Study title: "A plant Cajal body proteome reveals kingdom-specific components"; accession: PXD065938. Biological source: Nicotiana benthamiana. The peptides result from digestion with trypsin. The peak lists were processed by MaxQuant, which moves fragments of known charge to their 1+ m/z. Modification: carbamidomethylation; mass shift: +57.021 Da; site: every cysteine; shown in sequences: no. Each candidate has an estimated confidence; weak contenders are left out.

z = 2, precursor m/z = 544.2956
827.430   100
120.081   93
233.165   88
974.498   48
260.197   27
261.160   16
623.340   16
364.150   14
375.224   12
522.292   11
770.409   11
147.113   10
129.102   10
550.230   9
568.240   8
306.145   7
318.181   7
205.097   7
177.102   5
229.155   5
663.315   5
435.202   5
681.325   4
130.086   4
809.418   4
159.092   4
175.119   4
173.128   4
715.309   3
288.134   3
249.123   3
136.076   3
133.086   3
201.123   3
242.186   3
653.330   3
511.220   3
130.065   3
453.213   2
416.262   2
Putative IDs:
1) IFGFTFDLK, 99%
Theoretical neutral mass: 1086.5750 Da | Precursor error: +1.5 ppm | Share of listed intensity explained: 88% | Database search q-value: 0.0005 | Observed mass: 1086.577 Da | Residues whose order the peaks leave open: none
Annotation:
ion	m/z
y(1)	147.113
y(2)	260.197
y(3)	375.224
y(4)	522.292
y(5)	623.340
y(6)	770.409
y(7)	827.430
y(8)	974.498
b(2)	261.160
b(3)	318.181
y(1)-H2O	129.102
y(1)-NH3	130.086
y(2)-H2O	242.186
y(7)-H2O	809.418
a(2)	233.165
int FG-CO	177.102
int FG	205.097
int FT	249.123
int GFT-H2O	288.134
int GFT	306.145
int TFD	364.150
int FGFT	453.213
int FTFD	511.220
imm(F)	120.081